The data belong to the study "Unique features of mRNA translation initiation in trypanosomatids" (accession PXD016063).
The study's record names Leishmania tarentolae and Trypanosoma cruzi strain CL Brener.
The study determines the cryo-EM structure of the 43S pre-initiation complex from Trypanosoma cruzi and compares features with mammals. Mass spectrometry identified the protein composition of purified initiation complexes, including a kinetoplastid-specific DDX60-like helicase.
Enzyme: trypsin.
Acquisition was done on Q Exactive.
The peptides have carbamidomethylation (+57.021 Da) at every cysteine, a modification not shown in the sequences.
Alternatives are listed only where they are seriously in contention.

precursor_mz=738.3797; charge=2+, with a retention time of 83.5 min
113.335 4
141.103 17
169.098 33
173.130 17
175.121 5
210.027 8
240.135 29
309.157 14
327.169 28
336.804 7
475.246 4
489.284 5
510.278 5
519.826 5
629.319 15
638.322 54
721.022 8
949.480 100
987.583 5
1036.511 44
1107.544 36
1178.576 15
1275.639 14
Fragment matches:
- int(PA-CO), 141.103
- int(PA), 169.098
- a2, 173.130
- y1, 175.121
- int(PAA), 240.135
- int(PAAS), 327.169
- y8++, 475.246
- y4, 489.284
- y12-H2O++, 629.319
- y12++, 638.322
- y8, 949.480
- y9, 1036.511
- y10, 1107.544
- y11, 1178.576
- y12, 1275.639
Candidates, best first:
  SLPAASPSFESQVR (confidence 0.99)
Formula: C64H102N18O22 | Monoisotopic mass: 1474.7416 Da | Error: +2.2 ppm | Share of listed intensity explained: 88% | Bond coverage: 7 of 13 | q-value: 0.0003 | Precursor neutral mass: 1474.745 Da | Residues whose order the peaks leave open: S1-L2, P7-E10, S11-V13